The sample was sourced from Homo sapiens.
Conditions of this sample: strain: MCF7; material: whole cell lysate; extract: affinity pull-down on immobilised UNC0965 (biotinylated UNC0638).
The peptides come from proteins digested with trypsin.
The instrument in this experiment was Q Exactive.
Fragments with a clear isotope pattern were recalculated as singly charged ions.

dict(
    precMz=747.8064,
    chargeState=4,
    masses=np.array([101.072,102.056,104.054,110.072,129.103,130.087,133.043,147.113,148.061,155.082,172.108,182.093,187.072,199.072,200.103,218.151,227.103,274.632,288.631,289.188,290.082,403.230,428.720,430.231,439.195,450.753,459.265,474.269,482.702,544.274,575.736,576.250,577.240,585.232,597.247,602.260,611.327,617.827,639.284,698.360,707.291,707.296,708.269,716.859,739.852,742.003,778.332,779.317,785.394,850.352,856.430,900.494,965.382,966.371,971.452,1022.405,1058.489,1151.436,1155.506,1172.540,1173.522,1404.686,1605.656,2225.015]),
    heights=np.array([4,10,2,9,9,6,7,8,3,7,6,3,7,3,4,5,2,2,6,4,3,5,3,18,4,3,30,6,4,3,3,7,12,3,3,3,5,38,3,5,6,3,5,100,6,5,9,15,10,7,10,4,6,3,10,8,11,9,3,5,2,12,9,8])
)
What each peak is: {"y1 +K": 147.113, "y2 +A": 218.151, "y3 +A": 289.188, "y4 +N": 403.230, "y5 +A": 474.269, "y6 +H": 611.327, "y7 +S": 698.360, "y8 +S": 785.394, "y9 +A": 856.430, "y9^2": 428.720, "y10 +D": 971.452, "y11 +S": 1058.489, "y12 +N": 1172.540, "y16": 1605.656, "b2 +QA": 200.103, "y1-H2O": 129.103, "y1-NH3": 130.087, "y12-NH3": 1155.506, "b2-H2O": 182.093, "b5-H2O": 439.195, "b6-H2O": 576.250, "b6-NH3": 577.240, "b6-H2O^2": 288.631, "b7-H2O": 707.291, "b8-H2O": 778.332, "b8-NH3": 779.317, "b9-NH3": 850.352, "b10-NH3": 965.382, "b10-H2O^2": 482.702, "b11-NH3": 1022.405, "b12-NH3": 1151.436, "b12-H2O^2": 575.736, "a1": 101.072, "a2": 172.108, "int. GE": 187.072, "int. C[+57.0215]E": 290.082, "imm(E)": 102.056, "imm(M)": 104.054, "imm(H)": 110.072, "imm(C(cam))": 133.043}
Proposed peptide: QAGEAHMAADGETNGSC[+57.0215]ENSDASSHANAAK
ID confidence: fairly confident
Not ruled out: nothing close
Elemental formula: C114H178N40O51S2
Error: -1.4 ppm
Backbone bonds with an ion: 14 of 29
Protein match: Histone-lysine N-methyltransferase EHMT1 (EHMT1, Q9H9B1)
Species: Homo sapiens
Precursor neutral mass: 2987.196 Da
Order not shown by the fragments: Q1-A2, G3-N14, G15-E18